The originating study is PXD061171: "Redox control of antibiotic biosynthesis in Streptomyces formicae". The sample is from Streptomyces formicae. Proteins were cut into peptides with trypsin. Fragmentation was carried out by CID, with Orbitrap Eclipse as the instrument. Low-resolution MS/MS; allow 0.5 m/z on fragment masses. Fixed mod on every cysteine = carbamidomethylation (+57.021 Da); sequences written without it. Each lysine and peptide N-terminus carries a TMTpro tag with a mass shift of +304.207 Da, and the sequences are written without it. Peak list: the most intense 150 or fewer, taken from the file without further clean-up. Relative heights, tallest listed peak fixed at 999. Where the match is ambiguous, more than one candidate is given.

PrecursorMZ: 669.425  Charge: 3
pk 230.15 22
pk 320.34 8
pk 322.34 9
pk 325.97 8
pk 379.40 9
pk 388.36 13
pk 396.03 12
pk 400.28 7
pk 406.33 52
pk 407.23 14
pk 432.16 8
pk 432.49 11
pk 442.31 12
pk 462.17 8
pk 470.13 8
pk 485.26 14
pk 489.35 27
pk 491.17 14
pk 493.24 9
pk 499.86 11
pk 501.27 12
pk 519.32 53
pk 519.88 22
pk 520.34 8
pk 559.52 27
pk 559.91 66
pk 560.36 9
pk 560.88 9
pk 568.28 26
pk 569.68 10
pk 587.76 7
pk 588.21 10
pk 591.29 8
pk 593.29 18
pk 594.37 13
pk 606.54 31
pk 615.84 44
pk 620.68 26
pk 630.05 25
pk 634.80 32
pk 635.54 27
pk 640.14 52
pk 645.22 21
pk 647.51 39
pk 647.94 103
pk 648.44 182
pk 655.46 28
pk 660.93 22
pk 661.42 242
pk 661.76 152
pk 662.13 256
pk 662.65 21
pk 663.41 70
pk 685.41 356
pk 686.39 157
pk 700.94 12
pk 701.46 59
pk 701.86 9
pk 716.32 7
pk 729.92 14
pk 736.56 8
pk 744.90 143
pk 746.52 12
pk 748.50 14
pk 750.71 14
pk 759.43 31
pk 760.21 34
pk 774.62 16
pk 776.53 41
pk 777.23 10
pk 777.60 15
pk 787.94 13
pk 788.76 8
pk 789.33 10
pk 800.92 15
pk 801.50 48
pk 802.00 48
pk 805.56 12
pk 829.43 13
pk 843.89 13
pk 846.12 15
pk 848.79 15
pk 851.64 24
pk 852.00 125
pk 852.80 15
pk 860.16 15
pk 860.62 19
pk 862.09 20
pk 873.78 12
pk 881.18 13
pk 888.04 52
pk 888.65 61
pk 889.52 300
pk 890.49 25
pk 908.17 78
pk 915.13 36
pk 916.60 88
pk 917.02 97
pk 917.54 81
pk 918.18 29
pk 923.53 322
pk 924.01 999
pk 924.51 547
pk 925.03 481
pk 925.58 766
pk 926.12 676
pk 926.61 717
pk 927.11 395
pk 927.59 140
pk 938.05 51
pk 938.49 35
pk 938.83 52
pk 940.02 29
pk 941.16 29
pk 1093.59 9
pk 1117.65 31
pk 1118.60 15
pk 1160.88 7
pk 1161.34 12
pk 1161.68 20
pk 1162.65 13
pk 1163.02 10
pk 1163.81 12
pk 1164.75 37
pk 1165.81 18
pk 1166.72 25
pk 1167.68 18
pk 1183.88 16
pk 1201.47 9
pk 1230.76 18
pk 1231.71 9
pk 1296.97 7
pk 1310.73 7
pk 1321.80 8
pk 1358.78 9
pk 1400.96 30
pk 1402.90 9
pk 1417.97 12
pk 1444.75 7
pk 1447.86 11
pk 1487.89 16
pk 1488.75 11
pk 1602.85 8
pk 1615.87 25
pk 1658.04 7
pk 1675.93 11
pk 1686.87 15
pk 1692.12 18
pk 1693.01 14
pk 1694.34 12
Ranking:
1. TISGLLKPVGGSIR: 90%
Theoretical neutral mass: 2005.2545 Da
Bond coverage: 8 of 13
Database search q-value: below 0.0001
Labelled peaks: {"406.33": "b(1)", "407.23": "b(1) isotope", "489.35": "y(5)", "519.32": "b(2)", "559.52": "y(8)^2", "606.54": "b(3)", "615.84": "y(9)^2", "661.42": "b(7)^2", "685.41": "y(7)", "686.39": "y(7) isotope", "744.90": "y(12)^2", "776.53": "b(5)", "852.00": "b(12)-17^2", "889.52": "b(6)", "890.49": "b(6) isotope", "917.02": "b(13)^2", "1117.65": "y(8)", "1118.60": "y(8) isotope"}